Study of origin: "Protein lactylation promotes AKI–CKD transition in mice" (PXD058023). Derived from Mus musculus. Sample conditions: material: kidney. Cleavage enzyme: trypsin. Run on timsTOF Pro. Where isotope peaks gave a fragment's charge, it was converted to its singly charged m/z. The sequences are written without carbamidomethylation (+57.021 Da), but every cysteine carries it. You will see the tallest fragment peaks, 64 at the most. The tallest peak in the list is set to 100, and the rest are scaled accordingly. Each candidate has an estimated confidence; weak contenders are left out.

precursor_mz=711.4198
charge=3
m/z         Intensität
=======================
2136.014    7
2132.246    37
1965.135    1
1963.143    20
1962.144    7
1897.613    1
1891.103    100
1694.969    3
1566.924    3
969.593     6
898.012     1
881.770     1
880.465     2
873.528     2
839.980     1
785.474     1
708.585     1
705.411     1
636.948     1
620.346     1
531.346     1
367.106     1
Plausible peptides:
1. GLAPVQAYLHIPDIIK[+86.0368]VAK 35%
Fragment matches:
- y16, 1891.103
- parent, 2132.246
- y17, 1962.144
- y8, 969.593
- y14, 1694.969
- y13, 1566.924
- b7-NH3, 620.346
- y4, 531.346
- parent-H2O³⁺, 705.411